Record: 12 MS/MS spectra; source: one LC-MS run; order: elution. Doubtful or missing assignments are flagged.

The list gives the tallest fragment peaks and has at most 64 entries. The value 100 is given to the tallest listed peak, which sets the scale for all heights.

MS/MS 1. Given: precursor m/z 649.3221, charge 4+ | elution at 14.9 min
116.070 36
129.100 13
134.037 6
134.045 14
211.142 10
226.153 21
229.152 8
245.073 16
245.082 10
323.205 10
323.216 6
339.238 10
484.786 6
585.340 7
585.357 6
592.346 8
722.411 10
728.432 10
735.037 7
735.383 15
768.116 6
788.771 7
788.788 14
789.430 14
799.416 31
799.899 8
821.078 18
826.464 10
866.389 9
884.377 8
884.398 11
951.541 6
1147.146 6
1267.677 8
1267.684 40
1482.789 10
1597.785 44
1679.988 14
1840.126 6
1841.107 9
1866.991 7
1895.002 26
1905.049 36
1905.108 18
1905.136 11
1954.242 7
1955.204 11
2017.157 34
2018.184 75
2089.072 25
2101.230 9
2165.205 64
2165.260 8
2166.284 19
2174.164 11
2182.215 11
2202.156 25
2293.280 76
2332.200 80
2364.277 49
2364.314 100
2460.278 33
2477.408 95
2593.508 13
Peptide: LRSLDRNLPSDSQDLGQHGLEED, 90%
Modified residues: none; Molecular formula: C106H172N34O42; Calculated mass: 2593.2368 Da; Bond coverage: 9 of 22; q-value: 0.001; Source protein: Serglycin (SRGN, P10124); Protein's organism: Homo sapiens
Annotation: 134.045 y1, 884.377 y8, 585.340 b5, 484.786 b8++, 1267.677 b11, 1482.789 b13, 1597.785 b14, 799.416 b14++, 735.037 b20+++, 2332.200 b21, 821.078 b22+++, 245.073 y2-H2O, 866.389 y8-H2O, 951.541 b8-NH3, 735.383 b20+++ iso1

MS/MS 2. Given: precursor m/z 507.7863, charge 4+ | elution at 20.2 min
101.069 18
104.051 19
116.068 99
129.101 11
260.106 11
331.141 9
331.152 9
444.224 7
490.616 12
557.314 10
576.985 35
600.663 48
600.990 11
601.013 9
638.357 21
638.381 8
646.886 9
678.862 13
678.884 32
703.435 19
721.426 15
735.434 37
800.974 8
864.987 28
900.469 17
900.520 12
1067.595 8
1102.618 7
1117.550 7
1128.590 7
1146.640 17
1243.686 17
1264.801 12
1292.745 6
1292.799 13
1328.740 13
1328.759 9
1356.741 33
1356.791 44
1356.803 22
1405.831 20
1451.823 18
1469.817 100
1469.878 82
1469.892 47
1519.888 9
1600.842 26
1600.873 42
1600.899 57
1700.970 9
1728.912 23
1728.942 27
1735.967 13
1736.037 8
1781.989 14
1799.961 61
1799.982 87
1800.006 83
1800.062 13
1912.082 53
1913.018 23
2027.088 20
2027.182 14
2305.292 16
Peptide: KPVSKMRM[Oxidation]ATPLLMQALP, 50%; KPVSKM[Oxidation]RMATPLLMQALP, 40%
Localization is not certain.
Source protein: HLA class II histocompatibility antigen gamma chain (CD74, P04233); Protein's organism: Homo sapiens
Annotation for the leading candidate: 116.068 y1, 1146.640 b10, 1243.686 b11, 1356.741 b12, 678.884 b12++, 1469.817 b13, 735.434 b13++, 490.616 b13+++, 1600.873 b14, 1728.942 b15, 864.987 b15++, 576.985 b15+++, 1799.961 b16, 900.469 b16++, 600.663 b16+++, 1913.018 b17, 638.357 b17+++, 1128.590 b10-H2O, 1292.745 b12-CH4SO, 1405.831 b13-CH4SO, 1451.823 b13-H2O, 1735.967 b16-CH4SO, 1781.989 b16-H2O, 1328.759 a12, 260.106 MQ internal, 331.141 MQA internal, 444.224 LMQA internal, 101.069 imm(Q), 104.051 imm(M), 600.990 b16+++ iso1

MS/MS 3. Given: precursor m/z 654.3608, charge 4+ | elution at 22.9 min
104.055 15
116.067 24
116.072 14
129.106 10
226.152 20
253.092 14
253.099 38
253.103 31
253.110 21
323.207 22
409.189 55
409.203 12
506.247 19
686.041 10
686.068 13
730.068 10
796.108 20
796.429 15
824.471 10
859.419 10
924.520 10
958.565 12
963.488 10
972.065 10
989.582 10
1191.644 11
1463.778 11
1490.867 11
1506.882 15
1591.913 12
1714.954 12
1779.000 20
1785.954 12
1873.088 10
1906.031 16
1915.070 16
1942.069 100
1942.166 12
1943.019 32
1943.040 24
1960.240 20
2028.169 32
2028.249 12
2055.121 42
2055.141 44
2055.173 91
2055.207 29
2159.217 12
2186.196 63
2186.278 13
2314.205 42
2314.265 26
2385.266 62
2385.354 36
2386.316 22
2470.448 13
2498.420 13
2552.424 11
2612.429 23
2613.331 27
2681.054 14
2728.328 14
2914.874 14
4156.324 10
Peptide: unknown

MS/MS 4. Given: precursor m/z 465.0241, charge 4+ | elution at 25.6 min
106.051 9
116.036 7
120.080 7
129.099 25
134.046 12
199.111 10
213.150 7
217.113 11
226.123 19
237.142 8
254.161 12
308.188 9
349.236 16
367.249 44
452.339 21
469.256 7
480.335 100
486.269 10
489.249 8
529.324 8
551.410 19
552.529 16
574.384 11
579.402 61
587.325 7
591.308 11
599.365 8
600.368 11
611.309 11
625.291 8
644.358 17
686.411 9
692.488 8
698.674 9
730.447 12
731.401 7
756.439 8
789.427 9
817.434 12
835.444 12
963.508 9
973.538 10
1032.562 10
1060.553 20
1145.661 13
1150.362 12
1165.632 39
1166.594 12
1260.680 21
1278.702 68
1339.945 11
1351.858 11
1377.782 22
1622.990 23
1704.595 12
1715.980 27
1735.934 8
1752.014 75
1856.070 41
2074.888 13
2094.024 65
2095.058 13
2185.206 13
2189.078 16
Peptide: RPIIVISDKMLRSLES, 99%
Modified residues: none; Molecular formula: C81H145N23O24S; Calculated mass: 1856.0554 Da; Bond coverage: 10 of 15; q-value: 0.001; Source protein: Tumor necrosis factor alpha-induced protein 3 (TNFAIP3, P21580); Protein's organism: Homo sapiens
Annotation: 106.051 y1, 591.308 y5, 835.444 y7, 963.508 y8, 1165.632 y10, 1278.702 y11, 1377.782 y12, 254.161 b2, 367.249 b3, 480.335 b4, 579.402 b5, 692.488 b6, 1622.990 b14, 1752.014 b15, 686.411 y6-H2O, 817.434 y7-H2O, 1060.553 y9-H2O, 1260.680 y11-H2O, 237.142 b2-NH3, 349.236 b3-H2O, 452.339 a4, 551.410 a5, 486.269 RSLE internal

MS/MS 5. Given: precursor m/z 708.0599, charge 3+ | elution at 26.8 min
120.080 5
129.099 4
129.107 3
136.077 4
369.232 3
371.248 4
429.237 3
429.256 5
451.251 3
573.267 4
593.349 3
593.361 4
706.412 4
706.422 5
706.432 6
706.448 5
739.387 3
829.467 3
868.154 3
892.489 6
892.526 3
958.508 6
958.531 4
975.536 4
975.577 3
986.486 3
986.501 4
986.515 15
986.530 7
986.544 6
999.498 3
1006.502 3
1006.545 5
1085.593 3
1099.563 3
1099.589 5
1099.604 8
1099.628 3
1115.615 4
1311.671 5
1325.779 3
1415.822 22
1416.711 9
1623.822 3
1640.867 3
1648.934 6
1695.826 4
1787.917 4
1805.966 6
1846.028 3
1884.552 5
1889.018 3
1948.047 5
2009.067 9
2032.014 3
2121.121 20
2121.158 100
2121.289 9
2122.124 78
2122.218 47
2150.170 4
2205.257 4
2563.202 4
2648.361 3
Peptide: ITRARFEELNADLFRGTL, 90%
Modified residues: none; Molecular formula: C94H152N28O28; Calculated mass: 2121.1331 Da; Bond coverage: 6 of 17; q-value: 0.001
Annotation: 593.349 y5, 706.422 y6, 892.489 y8, 1006.545 y9, 2009.067 y17, 371.248 b3, 1416.711 b12, 429.237 y4-NH3, 986.501 b8-NH3, 1099.589 b9-NH3, 120.080 imm(F)

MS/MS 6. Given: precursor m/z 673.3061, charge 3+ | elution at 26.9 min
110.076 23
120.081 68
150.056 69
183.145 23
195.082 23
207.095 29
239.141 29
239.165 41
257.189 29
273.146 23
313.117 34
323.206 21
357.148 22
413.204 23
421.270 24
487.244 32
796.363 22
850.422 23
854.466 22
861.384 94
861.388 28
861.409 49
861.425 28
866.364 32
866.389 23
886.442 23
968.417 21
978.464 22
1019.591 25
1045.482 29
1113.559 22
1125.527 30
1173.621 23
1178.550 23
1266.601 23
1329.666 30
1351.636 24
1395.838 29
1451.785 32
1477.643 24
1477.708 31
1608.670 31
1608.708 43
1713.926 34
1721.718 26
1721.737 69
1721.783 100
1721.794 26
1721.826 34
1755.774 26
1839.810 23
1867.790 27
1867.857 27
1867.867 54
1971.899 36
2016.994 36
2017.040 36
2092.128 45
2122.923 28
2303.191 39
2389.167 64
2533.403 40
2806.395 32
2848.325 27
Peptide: LPSDSQDLGQHGLEEDFM, 90%
Modified residues: none; Molecular formula: C85H128N22O33S; Calculated mass: 2016.8735 Da; Bond coverage: 5 of 17; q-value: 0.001; Source protein: Serglycin (SRGN, P10124); Protein's organism: Homo sapiens
Annotation: 150.056 y1, 413.204 b4, 1178.550 b11, 1477.708 b14, 1721.783 b16, 861.384 b16++, 183.145 a2, 120.081 imm(F)

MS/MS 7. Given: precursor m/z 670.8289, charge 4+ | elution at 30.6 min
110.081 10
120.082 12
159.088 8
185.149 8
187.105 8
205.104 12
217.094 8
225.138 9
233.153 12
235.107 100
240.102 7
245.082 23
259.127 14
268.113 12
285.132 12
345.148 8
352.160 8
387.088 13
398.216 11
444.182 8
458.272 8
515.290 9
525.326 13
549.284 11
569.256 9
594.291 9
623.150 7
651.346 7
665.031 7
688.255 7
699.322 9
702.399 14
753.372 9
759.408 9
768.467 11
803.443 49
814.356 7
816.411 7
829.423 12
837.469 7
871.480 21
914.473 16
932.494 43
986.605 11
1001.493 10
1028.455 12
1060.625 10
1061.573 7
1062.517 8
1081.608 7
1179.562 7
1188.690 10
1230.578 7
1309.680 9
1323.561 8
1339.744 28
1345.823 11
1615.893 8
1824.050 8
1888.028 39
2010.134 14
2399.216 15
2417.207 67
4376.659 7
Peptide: DFDGDEIFHVDMAKKETVWRLE, 90%
Modified residues: none; Molecular formula: C120H178N30O38S; Calculated mass: 2679.2639 Da; Bond coverage: 7 of 21; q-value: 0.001; Source protein: HLA class II histocompatibility antigen, DR alpha chain (HLA-DRA, P01903); Protein's organism: Homo sapiens
Annotation: 702.399 y5, 803.443 y6, 932.494 y7, 1060.625 y8, 1188.690 y9, 753.372 y12++, 871.480 y14++, 914.473 y7-H2O, 235.107 a2, 352.160 HVD internal, 398.216 IFH internal, 458.272 KETV internal, 120.082 imm(F)

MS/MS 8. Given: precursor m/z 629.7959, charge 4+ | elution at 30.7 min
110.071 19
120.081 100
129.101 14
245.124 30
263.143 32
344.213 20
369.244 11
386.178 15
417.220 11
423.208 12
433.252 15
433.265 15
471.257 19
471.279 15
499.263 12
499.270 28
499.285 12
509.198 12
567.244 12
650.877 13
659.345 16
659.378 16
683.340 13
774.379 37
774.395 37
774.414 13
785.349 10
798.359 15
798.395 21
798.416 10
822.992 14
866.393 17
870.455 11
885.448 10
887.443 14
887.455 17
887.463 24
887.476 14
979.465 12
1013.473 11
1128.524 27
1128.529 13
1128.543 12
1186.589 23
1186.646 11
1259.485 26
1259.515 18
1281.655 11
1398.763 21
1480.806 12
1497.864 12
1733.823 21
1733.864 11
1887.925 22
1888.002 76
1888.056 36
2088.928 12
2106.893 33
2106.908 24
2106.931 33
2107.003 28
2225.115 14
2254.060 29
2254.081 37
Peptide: DRNLPSDSQDLGQHGLEEDFML, 90%
Modified residues: none; Molecular formula: C105H162N30O40S; Calculated mass: 2515.1285 Da; Bond coverage: 9 of 21; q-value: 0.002; Source protein: Serglycin (SRGN, P10124); Protein's organism: Homo sapiens
Annotation: 263.143 y2, 386.178 b3, 499.263 b4, 683.340 b6, 798.359 b7, 1013.473 b9, 1128.524 b10, 1733.823 b16, 2106.931 b19, 2254.060 b20, 2088.928 b19-H2O, 110.071 imm(H), 120.081 imm(F)

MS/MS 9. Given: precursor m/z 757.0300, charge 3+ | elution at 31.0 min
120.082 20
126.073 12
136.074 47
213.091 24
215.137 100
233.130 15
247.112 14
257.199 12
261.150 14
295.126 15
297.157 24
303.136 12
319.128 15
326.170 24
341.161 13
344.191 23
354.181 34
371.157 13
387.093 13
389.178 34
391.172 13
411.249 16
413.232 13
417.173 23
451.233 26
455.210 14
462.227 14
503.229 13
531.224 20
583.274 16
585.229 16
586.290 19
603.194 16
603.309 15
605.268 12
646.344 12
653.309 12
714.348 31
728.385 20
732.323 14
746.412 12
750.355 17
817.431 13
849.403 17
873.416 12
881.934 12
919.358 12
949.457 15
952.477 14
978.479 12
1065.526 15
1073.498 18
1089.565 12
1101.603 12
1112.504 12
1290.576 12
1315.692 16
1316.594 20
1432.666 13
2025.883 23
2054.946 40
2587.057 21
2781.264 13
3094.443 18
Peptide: LPDPYQKQCDQFVAEYEPV, 99%
Modified residues: none; Molecular formula: C103H149N23O33S; Calculated mass: 2268.0409 Da; Bond coverage: 9 of 18; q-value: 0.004; Source protein: Prosaposin (PSAP, P07602); Protein's organism: Homo sapiens
Annotation: 215.137 y2, 344.191 y3, 326.170 b3, 586.290 b5, 714.348 b6, 1073.498 b9, 1316.594 b11, 732.323 b12++, 881.934 b15++, 2054.946 b17, 952.477 b8-H2O, 873.416 b15-NH3++, 389.178 PYQ internal, 120.082 imm(F), 136.074 imm(Y)

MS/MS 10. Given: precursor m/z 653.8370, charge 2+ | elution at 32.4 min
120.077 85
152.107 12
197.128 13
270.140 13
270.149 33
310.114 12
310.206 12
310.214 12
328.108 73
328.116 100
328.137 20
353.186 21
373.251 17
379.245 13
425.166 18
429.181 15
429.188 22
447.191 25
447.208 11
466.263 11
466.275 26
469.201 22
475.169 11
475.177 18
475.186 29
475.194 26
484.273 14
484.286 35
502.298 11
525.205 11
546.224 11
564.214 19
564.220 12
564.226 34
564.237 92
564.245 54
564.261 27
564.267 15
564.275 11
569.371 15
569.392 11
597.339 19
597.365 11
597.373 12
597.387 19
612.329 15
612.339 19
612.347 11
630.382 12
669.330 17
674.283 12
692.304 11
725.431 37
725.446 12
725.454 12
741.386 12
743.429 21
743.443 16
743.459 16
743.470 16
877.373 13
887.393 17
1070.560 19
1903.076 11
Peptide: LTISSLQPDDFA, 90%
Modified residues: none; Molecular formula: C58H91N13O21; Calculated mass: 1305.6452 Da; Bond coverage: 4 of 11; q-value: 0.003
Annotation: 564.245 y5, 692.304 y6, 502.298 b5, 743.443 b7, 1070.560 b10, 484.286 b5-H2O, 597.373 b6-H2O, 725.431 b7-H2O

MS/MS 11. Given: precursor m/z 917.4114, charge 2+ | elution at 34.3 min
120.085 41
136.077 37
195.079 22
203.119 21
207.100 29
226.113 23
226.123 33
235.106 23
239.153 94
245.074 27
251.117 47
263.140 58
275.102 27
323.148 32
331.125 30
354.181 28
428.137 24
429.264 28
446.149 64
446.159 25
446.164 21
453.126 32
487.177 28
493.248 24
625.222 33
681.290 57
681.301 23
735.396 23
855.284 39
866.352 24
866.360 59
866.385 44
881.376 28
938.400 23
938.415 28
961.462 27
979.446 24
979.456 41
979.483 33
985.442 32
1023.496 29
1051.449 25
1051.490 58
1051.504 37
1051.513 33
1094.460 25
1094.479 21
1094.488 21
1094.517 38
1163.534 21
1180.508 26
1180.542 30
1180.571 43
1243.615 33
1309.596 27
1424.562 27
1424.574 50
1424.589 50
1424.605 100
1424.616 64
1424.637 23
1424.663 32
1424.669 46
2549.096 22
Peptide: DSQDLGQHGLEEDFML, 99%
Modified residues: none; Molecular formula: C77H116N20O30S; Calculated mass: 1832.7887 Da; Bond coverage: 9 of 15; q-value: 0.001; Source protein: Serglycin (SRGN, P10124); Protein's organism: Homo sapiens
Annotation: 263.140 y2, 331.125 b3, 446.149 b4, 881.376 b8, 938.400 b9, 1051.490 b10, 1180.508 b11, 1309.596 b12, 1424.589 b13, 428.137 b4-H2O, 1163.534 b11-NH3, 1023.496 a10

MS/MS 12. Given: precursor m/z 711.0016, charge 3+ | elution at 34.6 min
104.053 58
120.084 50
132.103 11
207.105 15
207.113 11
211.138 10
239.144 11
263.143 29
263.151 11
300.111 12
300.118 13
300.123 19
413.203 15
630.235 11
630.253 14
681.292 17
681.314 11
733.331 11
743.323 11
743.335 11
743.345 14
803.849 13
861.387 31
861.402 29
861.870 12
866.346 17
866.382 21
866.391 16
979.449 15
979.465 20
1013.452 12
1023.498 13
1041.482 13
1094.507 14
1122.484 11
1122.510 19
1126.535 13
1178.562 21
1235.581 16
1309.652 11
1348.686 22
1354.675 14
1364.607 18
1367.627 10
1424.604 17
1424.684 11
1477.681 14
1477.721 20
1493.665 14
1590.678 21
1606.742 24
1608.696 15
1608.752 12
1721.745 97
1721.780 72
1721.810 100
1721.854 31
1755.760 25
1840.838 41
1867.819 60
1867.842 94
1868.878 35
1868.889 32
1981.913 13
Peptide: LPSDSQDLGQHGLEEDFML, 99%
Modified residues: none; Molecular formula: C91H139N23O34S; Calculated mass: 2129.9575 Da; Bond coverage: 12 of 18; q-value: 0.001; Source protein: Serglycin (SRGN, P10124); Protein's organism: Homo sapiens
Annotation: 132.103 y1, 263.143 y2, 211.138 b2, 413.203 b4, 743.323 b7, 1041.482 b10, 1178.562 b11, 1235.581 b12, 1348.686 b13, 1477.681 b14, 1606.742 b15, 803.849 b15++, 1721.745 b16, 861.387 b16++, 1868.878 b17, 743.335 y13-H2O++, 1023.498 b10-H2O, 1981.913 b18-H2O, 1840.838 a17, 300.118 PSD internal, 630.235 PSDSQD internal, 104.053 imm(M)

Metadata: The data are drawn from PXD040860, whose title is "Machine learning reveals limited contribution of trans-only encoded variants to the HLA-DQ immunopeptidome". Taxon: Homo sapiens. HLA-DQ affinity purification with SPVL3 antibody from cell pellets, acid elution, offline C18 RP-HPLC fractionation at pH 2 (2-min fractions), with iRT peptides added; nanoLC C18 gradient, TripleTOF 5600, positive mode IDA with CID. Conditions of this sample: run type: fraction series; strain: IHW09023; material: HLA-homozygous B lymphoblastoid cells; medium: RPMI with 15% fetal bovine serum and sodium pyruvate; extract: HLA-DQ-bound peptides (SPVL3 antibody affinity eluate); fraction: RP-HPLC fraction 24. The workflow contained no protease digestion step. MS instrument: TripleTOF 5600.